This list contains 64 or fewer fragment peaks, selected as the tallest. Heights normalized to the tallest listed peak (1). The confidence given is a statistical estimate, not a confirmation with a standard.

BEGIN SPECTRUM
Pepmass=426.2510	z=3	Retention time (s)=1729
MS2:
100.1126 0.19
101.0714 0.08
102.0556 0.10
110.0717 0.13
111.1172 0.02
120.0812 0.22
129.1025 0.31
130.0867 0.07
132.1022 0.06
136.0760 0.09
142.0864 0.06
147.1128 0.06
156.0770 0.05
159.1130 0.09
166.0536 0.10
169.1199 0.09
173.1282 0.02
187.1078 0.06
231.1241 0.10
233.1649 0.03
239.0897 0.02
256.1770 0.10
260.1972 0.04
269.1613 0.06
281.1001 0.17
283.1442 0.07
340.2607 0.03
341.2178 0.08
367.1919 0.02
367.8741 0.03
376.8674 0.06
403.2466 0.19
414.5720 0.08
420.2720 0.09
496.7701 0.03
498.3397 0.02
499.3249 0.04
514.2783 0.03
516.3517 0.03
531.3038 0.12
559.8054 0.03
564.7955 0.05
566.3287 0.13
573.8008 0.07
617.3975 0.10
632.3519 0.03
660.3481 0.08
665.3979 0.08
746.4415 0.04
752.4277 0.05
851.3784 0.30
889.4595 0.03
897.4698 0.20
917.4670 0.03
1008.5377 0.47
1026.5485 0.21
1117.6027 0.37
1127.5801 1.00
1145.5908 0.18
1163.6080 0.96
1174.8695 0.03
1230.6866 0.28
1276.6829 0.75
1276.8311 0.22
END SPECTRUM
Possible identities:
* RVFQETQKLK (prob. 90%)
PTMs: none
Molecular formula: C57H97N17O16
Mass error: +1.0 ppm
Intensity explained: 19%
Protein: Small ribosomal subunit protein uS15m (MRPS15, P82914)
Location: 212-221
Taxon: Homo sapiens
Order not shown by the fragments: R1-V2
Ion assignments:
y1-18	129.1025
b2-17^2	120.0812
b3	403.2466
b4	531.3038
b2	256.1770
y5	617.3975
imm(E)	102.0556
b5	660.3481
imm(Q)	101.0714
y1-17	130.0867
y1	147.1128
y6	746.4415
y4-17	499.3249
y2	260.1972
b4-17	514.2783
a5	632.3519
b7	889.4595
y4	516.3517
y4-18	498.3397

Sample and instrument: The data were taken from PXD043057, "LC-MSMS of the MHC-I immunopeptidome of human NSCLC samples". Sample organism: Homo sapiens. Recorded for this sample: material: lung tumor tissue; clinical group: non-small cell lung carcinoma; extract: MHC class I immunoprecipitation (W6/32), eluted peptides. These are peptides measured without any protease digest. Measurements were performed with orbitrap as the instrument.